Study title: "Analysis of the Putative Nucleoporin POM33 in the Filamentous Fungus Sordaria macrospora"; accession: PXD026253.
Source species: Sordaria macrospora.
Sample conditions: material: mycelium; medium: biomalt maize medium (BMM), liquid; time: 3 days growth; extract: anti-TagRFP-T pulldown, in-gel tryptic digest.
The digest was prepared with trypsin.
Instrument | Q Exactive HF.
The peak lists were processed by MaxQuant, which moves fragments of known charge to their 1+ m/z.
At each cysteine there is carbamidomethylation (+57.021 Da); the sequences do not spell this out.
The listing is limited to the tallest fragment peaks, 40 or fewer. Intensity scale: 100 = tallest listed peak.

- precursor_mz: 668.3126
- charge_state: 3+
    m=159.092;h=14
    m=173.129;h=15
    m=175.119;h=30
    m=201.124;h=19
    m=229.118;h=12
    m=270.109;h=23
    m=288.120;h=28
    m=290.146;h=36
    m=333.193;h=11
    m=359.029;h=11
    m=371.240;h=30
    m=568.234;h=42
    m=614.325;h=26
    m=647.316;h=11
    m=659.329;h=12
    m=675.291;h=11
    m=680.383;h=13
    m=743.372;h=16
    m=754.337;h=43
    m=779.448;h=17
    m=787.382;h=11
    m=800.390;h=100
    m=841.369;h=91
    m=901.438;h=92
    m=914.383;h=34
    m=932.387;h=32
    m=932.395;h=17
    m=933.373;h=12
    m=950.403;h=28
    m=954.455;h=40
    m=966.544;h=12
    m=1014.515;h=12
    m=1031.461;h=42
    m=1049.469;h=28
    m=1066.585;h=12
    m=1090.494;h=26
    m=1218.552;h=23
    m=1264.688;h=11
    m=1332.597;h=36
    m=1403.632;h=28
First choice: M[Oxidation]GYHGLTSSVLSSVYDDR (fairly confident)
Modifications: oxidation on M1 | Elemental formula: C85H131N23O31S | Monoisotopic mass: 2001.9102 Da | Precursor error: +2.9 ppm | Intensity explained: 37% | Backbone bonds with an ion: 8 of 17 | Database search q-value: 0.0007 | Species: Sordaria macrospora
Identified fragments: 175.119 (y1); 290.146 (y2); 568.234 (y4); 675.291 (b6); 754.337 (y6); 841.369 (y7); 932.395 (b9-H2O); 950.403 (b9); 954.455 (y8); 1031.461 (b10-H2O); 1049.469 (b10)